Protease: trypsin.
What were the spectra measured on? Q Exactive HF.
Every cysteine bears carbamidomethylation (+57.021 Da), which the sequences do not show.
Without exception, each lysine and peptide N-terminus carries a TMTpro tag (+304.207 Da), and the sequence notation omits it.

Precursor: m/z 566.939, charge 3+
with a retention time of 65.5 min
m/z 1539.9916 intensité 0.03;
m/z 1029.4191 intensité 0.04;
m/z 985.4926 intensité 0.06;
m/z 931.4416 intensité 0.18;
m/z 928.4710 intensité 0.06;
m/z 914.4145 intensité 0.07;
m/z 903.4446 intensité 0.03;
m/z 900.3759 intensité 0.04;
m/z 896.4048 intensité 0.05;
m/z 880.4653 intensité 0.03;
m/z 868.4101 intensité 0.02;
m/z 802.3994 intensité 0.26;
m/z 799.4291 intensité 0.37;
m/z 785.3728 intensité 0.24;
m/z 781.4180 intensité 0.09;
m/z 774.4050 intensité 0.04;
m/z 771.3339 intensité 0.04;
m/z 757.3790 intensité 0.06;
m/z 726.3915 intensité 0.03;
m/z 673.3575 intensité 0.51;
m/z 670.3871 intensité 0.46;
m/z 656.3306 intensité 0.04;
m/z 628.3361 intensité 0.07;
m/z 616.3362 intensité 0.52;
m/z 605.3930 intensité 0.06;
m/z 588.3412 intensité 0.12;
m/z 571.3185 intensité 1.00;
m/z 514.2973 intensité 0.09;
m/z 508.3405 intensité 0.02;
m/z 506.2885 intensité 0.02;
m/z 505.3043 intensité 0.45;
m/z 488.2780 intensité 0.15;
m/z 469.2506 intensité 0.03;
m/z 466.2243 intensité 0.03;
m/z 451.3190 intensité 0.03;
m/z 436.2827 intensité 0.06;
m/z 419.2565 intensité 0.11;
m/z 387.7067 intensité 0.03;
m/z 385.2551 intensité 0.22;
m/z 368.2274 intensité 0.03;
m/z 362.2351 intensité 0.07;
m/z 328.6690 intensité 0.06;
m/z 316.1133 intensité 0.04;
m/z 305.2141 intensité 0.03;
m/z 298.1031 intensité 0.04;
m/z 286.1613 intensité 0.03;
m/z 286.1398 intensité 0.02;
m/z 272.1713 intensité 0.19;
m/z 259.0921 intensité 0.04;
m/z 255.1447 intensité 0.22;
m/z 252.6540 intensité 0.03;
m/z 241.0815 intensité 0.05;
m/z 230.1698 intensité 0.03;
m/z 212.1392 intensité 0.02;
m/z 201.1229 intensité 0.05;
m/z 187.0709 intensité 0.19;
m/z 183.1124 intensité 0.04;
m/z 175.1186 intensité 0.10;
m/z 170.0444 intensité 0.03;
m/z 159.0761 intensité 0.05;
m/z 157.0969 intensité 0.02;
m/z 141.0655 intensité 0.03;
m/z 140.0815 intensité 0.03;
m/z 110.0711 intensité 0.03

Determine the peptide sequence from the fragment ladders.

Given a precursor m/z of 566.939 and a charge of 3+, the neutral mass equals 1697.795 Da.

y series, reading in from the C-terminus, initial value water plus a proton (19.018):
y1 175.1186: +156.1008 = R
y2 272.1713: +97.0527 = P
y3 385.2551: +113.0838 = L/I
y4 514.2973: +129.0422 = E
y5 571.3185: +57.0212 = G
y6 670.3871: +99.0686 = V
y7 799.4291: +129.0420 = E
y8 928.4710: +129.0419 = E
y9 985.4926: +57.0216 = G
Beyond the last y ion, up to the whole peptide (MH+): 713.31 = residues not identified by this step

Take a proton (1.007) as the start and read the b series from the N-terminus:
b1 362.2351: +361.2278 = G with the terminal +304.21
b2 419.2565: +57.0214 = G
b? 771.3339: +352.0774 = residues not identified by this step
b? 900.3759: +129.0420 = E
b? 1029.4191: +129.0432 = E

The complement of y 985.4926 lies 295.06 from b 419.2565: residues not identified by this step

Putting the steps together: GG<gap 295.06>GEEVGELPR. This is not a full sequence. L stands for leucine or isoleucine, which have the same mass.

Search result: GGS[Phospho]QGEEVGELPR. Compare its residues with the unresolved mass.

295.06: S[Phospho]Q, 295.057 by calculation
The whole peptide comes to 1697.795 Da, against 1697.795 measured.

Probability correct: 99%
Annotation: 175.1186 -> y1; 272.1713 -> y2; 385.2551 -> y3; 514.2973 -> y4; 571.3185 -> y5; 286.1613 -> y5(2+); 670.3871 -> y6; 799.4291 -> y7; 928.4710 -> y8; 985.4926 -> y9; 362.2351 -> b1; 419.2565 -> b2; 771.3339 -> b5; 900.3759 -> b6; 1029.4191 -> b7; 255.1447 -> y2-17; 368.2274 -> y3-17; 781.4180 -> y7-18; 488.2780 -> b3-98; 616.3362 -> b4-98; 673.3575 -> b5-98; 802.3994 -> b6-98; 931.4416 -> b7-98; 157.0969 -> internal-VG; 159.0761 -> internal-GE-28; 187.0709 -> internal-GE; 241.0815 -> internal-EE-18; 259.0921 -> internal-EE; 286.1398 -> internal-EVG; 298.1031 -> internal-GEE-18; 316.1133 -> internal-GEE; 305.2141 -> whole tag